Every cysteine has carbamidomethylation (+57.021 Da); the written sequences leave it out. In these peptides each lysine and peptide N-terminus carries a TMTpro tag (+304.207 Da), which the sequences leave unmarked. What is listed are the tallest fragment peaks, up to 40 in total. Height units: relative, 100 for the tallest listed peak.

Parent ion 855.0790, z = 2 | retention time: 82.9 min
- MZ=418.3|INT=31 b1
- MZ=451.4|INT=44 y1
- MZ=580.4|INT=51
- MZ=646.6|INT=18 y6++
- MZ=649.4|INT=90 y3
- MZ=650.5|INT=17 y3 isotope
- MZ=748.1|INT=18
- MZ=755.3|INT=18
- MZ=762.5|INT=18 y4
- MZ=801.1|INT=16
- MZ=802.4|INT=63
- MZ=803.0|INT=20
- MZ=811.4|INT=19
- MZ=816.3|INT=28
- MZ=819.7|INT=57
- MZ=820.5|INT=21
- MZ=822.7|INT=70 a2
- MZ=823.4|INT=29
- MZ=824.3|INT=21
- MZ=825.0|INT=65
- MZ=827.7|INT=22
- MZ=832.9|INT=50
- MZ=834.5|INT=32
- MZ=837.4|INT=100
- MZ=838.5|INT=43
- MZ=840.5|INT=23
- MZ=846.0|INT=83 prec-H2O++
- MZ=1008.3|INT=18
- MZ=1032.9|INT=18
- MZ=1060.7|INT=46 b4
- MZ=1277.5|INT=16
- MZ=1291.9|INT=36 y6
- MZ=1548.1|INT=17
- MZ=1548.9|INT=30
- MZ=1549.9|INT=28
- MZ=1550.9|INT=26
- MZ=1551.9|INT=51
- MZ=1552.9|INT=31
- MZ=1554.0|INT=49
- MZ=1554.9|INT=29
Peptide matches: {"IKPLPTK": "80%"}
Precursor neutral mass: 1708.143 Da

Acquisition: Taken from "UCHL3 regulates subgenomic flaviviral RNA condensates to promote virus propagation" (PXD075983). Taxon: Homo sapiens. The sample: strain: HEK293; material: streptavidin pulldown of cell lysate; extract: biotinylated proteins (BASU proximity labelling, streptavidin enrichment); mixed conditions: ZIKV sfRNA-BoxB or control RNA motif, Zika virus or mock infection. Cleaved with trypsin. Mass spectrometer: Q Exactive HF. Fragmentation method: CID. Expect fragment mass errors of up to 0.5 m/z.